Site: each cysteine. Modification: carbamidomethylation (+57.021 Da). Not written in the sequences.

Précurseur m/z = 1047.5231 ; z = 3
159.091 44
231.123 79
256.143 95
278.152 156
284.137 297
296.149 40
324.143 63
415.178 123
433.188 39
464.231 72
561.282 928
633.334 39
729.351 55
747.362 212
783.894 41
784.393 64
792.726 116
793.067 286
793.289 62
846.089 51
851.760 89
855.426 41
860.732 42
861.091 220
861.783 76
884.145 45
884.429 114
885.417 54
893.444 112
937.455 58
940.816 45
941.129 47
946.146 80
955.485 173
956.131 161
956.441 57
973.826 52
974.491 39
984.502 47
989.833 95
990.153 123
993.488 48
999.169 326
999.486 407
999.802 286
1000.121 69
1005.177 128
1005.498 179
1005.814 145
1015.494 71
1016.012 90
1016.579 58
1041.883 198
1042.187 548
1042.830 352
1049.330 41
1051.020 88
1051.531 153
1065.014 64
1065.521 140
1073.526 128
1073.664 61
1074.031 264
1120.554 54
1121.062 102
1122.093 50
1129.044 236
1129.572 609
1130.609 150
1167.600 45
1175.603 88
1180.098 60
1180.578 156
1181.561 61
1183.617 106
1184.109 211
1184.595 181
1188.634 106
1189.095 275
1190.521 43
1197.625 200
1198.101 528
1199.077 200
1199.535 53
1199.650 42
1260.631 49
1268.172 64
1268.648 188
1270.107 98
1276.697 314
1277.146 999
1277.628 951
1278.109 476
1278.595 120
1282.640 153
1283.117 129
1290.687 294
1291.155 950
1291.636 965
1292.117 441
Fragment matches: 561.282 y4+, 1189.095 b19-NH3++, 747.362 y5+, 278.152 y2+, 1065.521 b17++ isotope, 884.429 y6+, 1121.062 b18-NH3++ isotope, 464.231 y3+, 1015.494 b16++, 1065.014 b17++, 784.393 b12++ isotope, 1120.554 b18-NH3++, 159.091 immonium W, 783.894 b12++, 633.334 b5+
Top candidate: RESIFCIQYNVRAFMNVKHWPWMK
Certainty: fairly confident
Mods: only the fixed ones; Formula: C145H214N40O33S3; Calculated monoisotopic mass: 3139.5459 Da; Precursor mass error: +0.5 ppm; Matched intensity: 13%; Bond coverage: 9 of 23; Precursor neutral mass: 3139.547 Da; Residues whose order the peaks leave open: R1-F5, C6-R12, A13-N16, M23-K24

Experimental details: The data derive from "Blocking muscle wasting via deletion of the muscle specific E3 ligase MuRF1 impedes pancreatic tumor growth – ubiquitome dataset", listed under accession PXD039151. organism=Mus musculus. Experimental condition: material: tibialis anterior muscle (pooled); extract: diGly (K-ε-GG) ubiquitin remnant peptide enrichment. Proteolysis: trypsin. Peptides were fragmented with HCD and the spectra were recorded on Orbitrap Fusion Lumos.